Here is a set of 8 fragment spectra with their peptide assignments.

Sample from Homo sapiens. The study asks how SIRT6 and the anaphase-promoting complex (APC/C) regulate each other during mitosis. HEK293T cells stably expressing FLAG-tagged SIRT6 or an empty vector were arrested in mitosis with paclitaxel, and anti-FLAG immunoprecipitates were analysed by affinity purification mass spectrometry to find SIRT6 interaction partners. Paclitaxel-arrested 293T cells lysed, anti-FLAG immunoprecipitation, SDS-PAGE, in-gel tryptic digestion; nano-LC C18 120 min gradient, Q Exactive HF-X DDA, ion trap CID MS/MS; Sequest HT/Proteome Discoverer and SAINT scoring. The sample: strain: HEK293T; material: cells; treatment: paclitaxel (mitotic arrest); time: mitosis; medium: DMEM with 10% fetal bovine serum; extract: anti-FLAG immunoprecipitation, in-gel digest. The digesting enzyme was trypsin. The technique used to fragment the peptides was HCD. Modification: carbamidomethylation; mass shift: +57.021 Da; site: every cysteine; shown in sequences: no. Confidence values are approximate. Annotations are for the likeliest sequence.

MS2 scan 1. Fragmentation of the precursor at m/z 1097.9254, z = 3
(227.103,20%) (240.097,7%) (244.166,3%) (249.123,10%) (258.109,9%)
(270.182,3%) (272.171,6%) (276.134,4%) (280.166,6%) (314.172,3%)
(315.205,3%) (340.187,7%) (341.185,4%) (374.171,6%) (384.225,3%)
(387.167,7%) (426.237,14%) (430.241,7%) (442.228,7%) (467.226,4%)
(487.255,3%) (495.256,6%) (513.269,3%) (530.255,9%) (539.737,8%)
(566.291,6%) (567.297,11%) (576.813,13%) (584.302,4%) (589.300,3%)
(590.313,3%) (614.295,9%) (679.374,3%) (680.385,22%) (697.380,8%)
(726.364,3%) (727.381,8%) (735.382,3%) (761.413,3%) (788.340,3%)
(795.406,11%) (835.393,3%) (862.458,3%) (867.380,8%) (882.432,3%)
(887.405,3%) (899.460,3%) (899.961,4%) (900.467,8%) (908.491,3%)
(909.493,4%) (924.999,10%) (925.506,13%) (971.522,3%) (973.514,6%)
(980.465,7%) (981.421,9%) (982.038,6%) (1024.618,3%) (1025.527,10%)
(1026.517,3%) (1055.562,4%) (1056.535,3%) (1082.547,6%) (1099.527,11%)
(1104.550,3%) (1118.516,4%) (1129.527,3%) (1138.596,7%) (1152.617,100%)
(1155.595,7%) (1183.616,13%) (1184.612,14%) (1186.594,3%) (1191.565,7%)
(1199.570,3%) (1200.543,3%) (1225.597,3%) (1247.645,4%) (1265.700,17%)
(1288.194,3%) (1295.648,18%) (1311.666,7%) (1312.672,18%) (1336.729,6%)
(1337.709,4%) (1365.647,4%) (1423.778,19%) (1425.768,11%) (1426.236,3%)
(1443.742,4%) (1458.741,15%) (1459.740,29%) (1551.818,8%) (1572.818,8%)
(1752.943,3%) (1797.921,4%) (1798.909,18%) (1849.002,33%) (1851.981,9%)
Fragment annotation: y2 (272.171) | y4 (430.241) | y5 (567.297) | y6 (680.385) | y7 (795.406) | y8 (908.491) | y9 (1055.562) | y10 (1152.617) | y10++ (576.813) | y11 (1265.700) | y12 (1336.729) | y13 (1423.778) | y14 (1551.818) | y17 (1849.002) | y17++ (924.999) | y24++ (1288.194) | y26++ (1425.768) | b3 (314.172) | b4 (442.228) | b5 (589.300) | b10 (1118.516) | b13 (1443.742) | b11-H2O (1199.570) | b11-NH3 (1200.543) | b12-H2O (1312.672) | b17-NH3 (1851.981) | internal EQ-H2O (240.097) | internal EQ (258.109) | internal GVL (270.182) | internal QF (276.134) | internal NGVL (384.225) | internal PSLQ (426.237) | internal PSLQS (513.269) | internal PSLQSA (584.302) | y8 iso1 (909.493) | y17++ iso1 (925.506)
Candidate sequences:
1. AIEQFQTENGVLLPSLQSALPFLDLHGTPR, 0.90
Elemental formula: C149H235N39O45; Intensity explained: 49%; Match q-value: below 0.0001; Species: Homo sapiens; Observed mass: 3290.754 Da; Stretches of unproven order: A1-E3, T7-G10, V11-L13, P14-L16, G27-T28, P29-R30

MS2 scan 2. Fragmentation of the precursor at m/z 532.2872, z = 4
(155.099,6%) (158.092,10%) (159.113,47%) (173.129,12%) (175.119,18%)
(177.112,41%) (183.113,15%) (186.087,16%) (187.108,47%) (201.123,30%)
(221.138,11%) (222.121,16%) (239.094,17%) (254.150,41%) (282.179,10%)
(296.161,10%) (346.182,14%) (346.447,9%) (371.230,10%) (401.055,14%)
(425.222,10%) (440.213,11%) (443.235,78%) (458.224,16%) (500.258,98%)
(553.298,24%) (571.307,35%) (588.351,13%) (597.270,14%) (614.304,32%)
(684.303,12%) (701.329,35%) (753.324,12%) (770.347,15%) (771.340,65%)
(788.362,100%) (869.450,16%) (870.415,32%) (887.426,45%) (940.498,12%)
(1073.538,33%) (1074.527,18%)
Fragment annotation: y1 (175.119) | y3 (346.182) | y4 (443.235) | y4++ (222.121) | y5 (500.258) | y6 (614.304) | y7 (701.329) | y8 (788.362) | y9 (887.426) | y11 (1073.538) | b2 (201.123) | b4 (371.230) | b6 (571.307) | b10 (940.498) | y1-NH3 (158.092) | y4-H2O (425.222) | y6-NH3 (597.270) | y7-NH3 (684.303) | y8-H2O (770.347) | y8-NH3 (771.340) | y9-NH3 (870.415) | y18-H2O++ (869.450) | b2-H2O (183.113) | b3-H2O (254.150) | b6-H2O (553.298) | a2 (173.129) | internal SV-CO (159.113) | internal AN (186.087) | internal SV (187.108)
Candidate sequences:
1. LSAVEAIANAISVVSSNGPGNR, 0.99
Elemental formula: C89H152N28O32; Intensity explained: 83%; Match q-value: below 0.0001; Species: Homo sapiens; Observed mass: 2125.120 Da; Stretches of unproven order: L1-S2, A3-V4, E5-A6, I7-A10, S12-V13, G20-N21

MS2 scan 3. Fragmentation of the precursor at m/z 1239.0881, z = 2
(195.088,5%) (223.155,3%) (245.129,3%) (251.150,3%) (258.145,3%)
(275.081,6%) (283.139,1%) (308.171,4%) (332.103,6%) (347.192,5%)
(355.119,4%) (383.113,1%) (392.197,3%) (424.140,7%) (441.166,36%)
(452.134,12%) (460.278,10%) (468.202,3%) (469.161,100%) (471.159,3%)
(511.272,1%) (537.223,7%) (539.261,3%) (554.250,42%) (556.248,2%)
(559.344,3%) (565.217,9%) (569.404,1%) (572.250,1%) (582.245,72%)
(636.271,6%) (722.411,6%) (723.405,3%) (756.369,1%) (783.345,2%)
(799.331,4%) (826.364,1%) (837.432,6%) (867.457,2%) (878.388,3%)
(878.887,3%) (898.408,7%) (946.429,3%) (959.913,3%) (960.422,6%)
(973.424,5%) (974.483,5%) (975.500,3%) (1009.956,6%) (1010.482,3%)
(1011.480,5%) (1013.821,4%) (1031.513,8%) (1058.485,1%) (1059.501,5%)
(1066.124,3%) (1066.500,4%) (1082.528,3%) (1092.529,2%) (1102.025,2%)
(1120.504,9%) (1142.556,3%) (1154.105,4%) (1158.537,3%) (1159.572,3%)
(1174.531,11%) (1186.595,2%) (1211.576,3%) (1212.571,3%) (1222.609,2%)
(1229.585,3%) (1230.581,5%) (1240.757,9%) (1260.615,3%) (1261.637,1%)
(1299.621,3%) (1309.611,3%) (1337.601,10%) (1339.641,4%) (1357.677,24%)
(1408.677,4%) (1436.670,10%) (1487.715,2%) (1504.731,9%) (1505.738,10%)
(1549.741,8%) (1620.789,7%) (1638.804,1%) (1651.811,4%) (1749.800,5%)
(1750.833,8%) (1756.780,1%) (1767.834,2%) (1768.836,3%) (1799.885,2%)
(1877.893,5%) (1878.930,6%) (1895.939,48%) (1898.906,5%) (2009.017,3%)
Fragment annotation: y3 (347.192) | y4 (460.278) | y5 (559.344) | y6 (722.411) | y7 (837.432) | y8 (974.483) | y9 (1031.513) | y10 (1159.572) | y11 (1260.615) | y12 (1357.677) | y13 (1504.731) | y14 (1651.811) | y16 (1895.939) | y17 (2009.017) | b2 (275.081) | b3 (332.103) | b4 (469.161) | b5 (582.245) | b7 (826.364) | b8 (973.424) | b9 (1120.504) | b15++ (878.388) | b16++ (959.913) | y2-H2O (258.145) | y10-NH3 (1142.556) | y13-NH3 (1487.715) | b4-NH3 (452.134) | b5-NH3 (565.217) | a4 (441.166) | a5 (554.250) | parent-NH3++ (1230.581) | internal GH (195.088) | internal HI-CO (223.155) | internal PF (245.129) | internal HI (251.150) | internal GHI (308.171) | internal CGH (355.119) | internal PFF (392.197) | internal CGHI (468.202) | internal PFFF (539.261) | internal PTQGHD (636.271) | b15++ iso1 (878.887) | b16++ iso1 (960.422) | y13 iso1 (1505.738)
Candidate sequences:
1. NCGHIPFFFPTQGHDYVLAEK, 0.99
Elemental formula: C115H161N29O31S; Intensity explained: 69%; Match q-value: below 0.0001; Species: Homo sapiens; Observed mass: 2476.162 Da; Stretches of unproven order: N1-C2, P6-F7, A19-K21

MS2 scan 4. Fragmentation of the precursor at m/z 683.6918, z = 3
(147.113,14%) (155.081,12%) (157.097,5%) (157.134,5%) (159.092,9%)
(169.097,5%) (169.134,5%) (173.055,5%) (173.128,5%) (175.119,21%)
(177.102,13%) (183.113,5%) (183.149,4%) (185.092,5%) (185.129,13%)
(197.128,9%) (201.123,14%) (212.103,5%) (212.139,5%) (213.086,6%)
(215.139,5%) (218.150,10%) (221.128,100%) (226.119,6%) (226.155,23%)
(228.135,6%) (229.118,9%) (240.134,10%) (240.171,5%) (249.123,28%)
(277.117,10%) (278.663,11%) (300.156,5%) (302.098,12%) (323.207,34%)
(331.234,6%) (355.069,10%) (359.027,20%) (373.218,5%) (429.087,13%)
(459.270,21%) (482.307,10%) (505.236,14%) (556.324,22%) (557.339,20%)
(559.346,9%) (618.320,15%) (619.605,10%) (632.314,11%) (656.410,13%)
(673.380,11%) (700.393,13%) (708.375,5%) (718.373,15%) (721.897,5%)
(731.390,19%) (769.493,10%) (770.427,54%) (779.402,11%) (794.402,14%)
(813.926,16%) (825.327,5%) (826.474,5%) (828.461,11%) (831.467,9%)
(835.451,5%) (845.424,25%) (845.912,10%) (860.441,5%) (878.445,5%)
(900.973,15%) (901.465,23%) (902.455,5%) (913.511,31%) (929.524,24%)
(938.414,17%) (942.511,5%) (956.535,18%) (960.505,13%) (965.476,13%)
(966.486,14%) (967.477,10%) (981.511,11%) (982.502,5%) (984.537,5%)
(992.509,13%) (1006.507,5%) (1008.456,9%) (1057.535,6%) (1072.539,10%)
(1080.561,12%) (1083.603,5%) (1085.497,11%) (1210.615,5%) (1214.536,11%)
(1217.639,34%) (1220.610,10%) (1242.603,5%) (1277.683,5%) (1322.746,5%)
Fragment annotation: y1 (147.113) | y2 (218.150) | y3 (331.234) | y5 (559.346) | y7 (835.451) | y11 (1217.639) | y12++ (673.380) | y13++ (721.897) | y14++ (770.427) | y17++ (900.973) | b2 (249.123) | y2-NH3 (201.123) | a2 (221.128) | internal PPK (323.207)
Candidate sequences:
1. TFSSSPPKPGDIFEVELAK, 0.99
Elemental formula: C94H145N21O30; Intensity explained: 27%; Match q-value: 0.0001; Species: Homo sapiens; Observed mass: 2048.054 Da; Stretches of unproven order: T1-F2, P9-I12, F13-E14, V15-E16

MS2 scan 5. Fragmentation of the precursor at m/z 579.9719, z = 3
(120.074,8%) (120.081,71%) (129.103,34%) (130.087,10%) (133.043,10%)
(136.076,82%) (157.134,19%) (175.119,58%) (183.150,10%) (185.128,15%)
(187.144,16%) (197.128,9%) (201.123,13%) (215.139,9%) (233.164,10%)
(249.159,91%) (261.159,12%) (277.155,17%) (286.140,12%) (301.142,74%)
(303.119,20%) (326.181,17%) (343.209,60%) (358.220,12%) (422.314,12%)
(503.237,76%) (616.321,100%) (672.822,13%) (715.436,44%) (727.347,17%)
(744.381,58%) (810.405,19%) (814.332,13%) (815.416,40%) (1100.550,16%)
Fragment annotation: y1 (175.119) | y3 (343.209) | y4 (503.237) | y5 (616.321) | y6 (744.381) | y7 (815.416) | y10 (1100.550) | b2 (277.155) | b7 (810.405) | y3-NH3 (326.181) | y6-NH3 (727.347) | a2 (249.159) | internal IA-CO (157.134) | internal IA (185.128) | internal TL-CO (187.144) | internal TL-H2O (197.128) | internal TL (215.139) | internal IF-CO (233.164) | internal IF (261.159) | internal LGD (286.140) | imm. F (120.081) | imm. C(cam) (133.043) | imm. Y (136.076)
Candidate sequences:
1. YIFTLGDIAQLCPAR, 0.99
Elemental formula: C79H124N20O22S; Intensity explained: 76%; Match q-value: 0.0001; Species: Homo sapiens; Observed mass: 1736.894 Da; Stretches of unproven order: Y1-I2, F3-L5, G6-D7, P13-A14

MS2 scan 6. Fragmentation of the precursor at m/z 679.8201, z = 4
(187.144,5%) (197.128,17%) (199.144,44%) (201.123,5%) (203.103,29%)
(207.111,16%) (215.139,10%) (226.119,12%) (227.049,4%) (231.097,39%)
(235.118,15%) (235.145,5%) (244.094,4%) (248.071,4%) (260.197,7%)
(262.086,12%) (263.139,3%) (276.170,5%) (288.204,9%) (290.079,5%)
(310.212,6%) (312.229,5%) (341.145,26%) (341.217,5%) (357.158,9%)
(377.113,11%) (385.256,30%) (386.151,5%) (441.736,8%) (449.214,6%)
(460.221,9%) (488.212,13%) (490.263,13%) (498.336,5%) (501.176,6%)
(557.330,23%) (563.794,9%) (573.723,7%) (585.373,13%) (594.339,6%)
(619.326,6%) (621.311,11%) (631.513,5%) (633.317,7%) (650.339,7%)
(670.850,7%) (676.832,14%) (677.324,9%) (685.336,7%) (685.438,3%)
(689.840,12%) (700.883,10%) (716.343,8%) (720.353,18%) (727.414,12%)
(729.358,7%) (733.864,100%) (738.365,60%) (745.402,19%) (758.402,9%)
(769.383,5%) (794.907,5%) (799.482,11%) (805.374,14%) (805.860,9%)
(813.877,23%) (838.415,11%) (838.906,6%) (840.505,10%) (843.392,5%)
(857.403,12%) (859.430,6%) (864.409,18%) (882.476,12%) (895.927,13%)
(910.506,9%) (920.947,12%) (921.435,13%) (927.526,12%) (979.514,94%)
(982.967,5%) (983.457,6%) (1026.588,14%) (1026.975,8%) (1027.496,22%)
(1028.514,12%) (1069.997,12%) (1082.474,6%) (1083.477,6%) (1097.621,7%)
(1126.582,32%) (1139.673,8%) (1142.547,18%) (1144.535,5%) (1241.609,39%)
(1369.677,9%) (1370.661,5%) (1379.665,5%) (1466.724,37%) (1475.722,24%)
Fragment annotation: y2 (288.204) | y5 (633.317) | y6 (720.353) | y7 (857.403) | y10 (1142.547) | y11 (1241.609) | y11++ (621.311) | y12++ (689.840) | y13 (1475.722) | y13++ (738.365) | y14++ (794.907) | y15++ (859.430) | y17++ (982.967) | y19++ (1069.997) | b2 (231.097) | y13-H2O++ (729.358) | b17-H2O++ (921.435) | a2 (203.103) | internal SCE (377.113) | internal PHVD (449.214)
Candidate sequences:
1. TELSFSSSCEIPHVDGLHSSEELR, 0.99
Elemental formula: C114H178N32O43S; Intensity explained: 25%; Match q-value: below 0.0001; Species: Homo sapiens; Observed mass: 2715.251 Da; Stretches of unproven order: T1-E2, L3-F5, S8-C9, D15-L17, S20-E22, L23-R24

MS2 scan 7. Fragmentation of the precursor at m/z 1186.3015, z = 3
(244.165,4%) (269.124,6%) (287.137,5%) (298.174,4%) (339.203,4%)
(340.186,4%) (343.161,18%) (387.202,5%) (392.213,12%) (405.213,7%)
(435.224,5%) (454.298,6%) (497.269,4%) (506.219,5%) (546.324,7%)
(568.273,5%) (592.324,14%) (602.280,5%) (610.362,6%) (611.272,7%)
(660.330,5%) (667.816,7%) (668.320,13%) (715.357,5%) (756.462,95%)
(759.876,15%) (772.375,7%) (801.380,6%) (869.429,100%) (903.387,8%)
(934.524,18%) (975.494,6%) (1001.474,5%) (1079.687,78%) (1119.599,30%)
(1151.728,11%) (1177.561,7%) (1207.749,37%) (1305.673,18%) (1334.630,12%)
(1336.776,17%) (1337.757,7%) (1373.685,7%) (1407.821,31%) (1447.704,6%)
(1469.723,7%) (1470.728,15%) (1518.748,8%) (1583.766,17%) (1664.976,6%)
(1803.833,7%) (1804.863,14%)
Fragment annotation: y5 (546.324) | y7 (756.462) | y10 (1079.687) | y12 (1207.749) | y13 (1336.776) | y14 (1407.821) | y17 (1664.976) | b7 (801.380) | b10++ (611.272) | b11 (1334.630) | b11++ (667.816) | b12 (1447.704) | b13 (1518.748) | b13++ (759.876) | b17++ (975.494) | b12-H2O++ (715.357) | internal SQA-H2O (269.124) | internal SQA (287.137) | internal PIS (298.174) | internal GAPI (339.203) | internal PISAQL (610.362)
Candidate sequences:
1. ESQAKEQYEQILAFVQGTVAEGAPIIPISAQLK, 0.90
Elemental formula: C160H258N40O51; Intensity explained: 48%; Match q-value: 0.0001; Species: Homo sapiens; Observed mass: 3555.883 Da; Stretches of unproven order: E1-Q7, Y8-Q10, F14-Q16, T18-V19, G22-A23, P24-I26, P27-I28, S29-K33

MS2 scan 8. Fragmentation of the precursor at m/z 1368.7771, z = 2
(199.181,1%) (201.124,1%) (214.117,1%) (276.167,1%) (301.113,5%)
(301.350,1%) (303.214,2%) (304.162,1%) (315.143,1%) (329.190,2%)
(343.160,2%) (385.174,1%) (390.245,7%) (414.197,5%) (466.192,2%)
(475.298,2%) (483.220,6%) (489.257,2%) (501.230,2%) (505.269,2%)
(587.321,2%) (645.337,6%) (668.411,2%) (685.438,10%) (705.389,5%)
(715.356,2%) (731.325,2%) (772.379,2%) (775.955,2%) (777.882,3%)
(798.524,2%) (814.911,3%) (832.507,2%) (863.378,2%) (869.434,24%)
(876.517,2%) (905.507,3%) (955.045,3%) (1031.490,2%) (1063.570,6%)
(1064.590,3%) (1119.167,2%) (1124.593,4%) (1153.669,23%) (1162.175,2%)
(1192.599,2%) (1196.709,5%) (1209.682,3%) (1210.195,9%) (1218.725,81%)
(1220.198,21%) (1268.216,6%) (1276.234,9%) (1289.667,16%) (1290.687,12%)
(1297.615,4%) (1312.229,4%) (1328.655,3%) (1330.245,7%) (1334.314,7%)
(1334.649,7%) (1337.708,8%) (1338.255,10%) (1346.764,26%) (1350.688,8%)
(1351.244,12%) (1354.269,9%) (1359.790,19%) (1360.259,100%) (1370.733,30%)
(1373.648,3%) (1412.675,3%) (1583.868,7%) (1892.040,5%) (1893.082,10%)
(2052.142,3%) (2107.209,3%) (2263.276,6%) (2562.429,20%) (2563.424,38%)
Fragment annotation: y2 (303.214) | y4 (475.298) | y6 (685.438) | y7 (798.524) | y11 (1153.669) | y14++ (775.955) | y15++ (832.507) | y18++ (955.045) | y22++ (1162.175) | y23++ (1218.725) | y24++ (1276.234) | b3 (301.113) | b4 (414.197) | b5 (501.230) | b7 (715.356) | b15 (1583.868) | b20 (2052.142) | b25 (2562.429) | y6-NH3 (668.411) | y18-NH3 (1892.040) | y23-NH3++ (1210.195) | b5-H2O (483.220) | parent-H2O++ (1359.790) | parent-NH3++ (1360.259) | internal LS (201.124) | b25 iso1 (2563.424)
Candidate sequences:
1. NADLSITLGTSLQIRPSGNLPLATKR, 0.99
Elemental formula: C118H206N36O38; Intensity explained: 53%; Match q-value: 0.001; Species: Homo sapiens; Observed mass: 2735.540 Da; Stretches of unproven order: N1-A2, I6-T7, G9-S11, Q13-R15, P16-N19, P21-L22, A23-T24